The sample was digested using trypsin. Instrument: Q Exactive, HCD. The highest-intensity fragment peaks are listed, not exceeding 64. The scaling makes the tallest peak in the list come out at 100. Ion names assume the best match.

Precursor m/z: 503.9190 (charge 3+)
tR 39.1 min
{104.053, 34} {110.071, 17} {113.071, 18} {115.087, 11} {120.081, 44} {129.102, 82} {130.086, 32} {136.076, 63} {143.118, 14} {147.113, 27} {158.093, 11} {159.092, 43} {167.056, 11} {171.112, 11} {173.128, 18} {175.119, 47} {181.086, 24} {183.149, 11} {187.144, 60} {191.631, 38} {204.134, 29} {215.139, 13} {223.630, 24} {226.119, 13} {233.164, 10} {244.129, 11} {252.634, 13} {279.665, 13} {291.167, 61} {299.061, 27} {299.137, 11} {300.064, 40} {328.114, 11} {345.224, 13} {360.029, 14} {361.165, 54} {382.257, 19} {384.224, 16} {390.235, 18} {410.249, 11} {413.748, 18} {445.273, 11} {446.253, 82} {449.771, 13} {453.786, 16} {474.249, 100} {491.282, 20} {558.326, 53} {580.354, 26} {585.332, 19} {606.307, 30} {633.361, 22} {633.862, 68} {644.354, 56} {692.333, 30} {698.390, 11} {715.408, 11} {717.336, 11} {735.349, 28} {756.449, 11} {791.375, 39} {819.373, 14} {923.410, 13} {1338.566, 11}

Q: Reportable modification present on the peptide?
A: Yes, the peptide carries oxidation on M3.

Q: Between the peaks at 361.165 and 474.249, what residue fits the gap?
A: Taking the difference yields 113.084, in agreement with leucine or isoleucine (L/I), residue mass 113.084.

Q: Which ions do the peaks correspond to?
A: 147.113 y1; 204.134 y2; 291.167 y3; 390.235 y4; 491.282 y5; 606.307 y6; 735.349 y7; 923.410 y9; 361.165 b3; 181.086 b3++; 474.249 b4; 644.354 b6; 129.102 y1-H2O; 130.086 y1-NH3; 717.336 y7-H2O; 410.249 b4-CH4SO; 580.354 b6-CH4SO; 446.253 a4; 226.119 internal VSG-H2O; 244.129 internal VSG; 104.053 immonium M

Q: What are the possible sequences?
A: RGM[Oxidation]ILGMEDTVSGK - secure, 99%

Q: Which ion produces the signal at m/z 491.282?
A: What appears at m/z 491.282 is y5, namely the last 5 residues (TVSGK), charge 1+.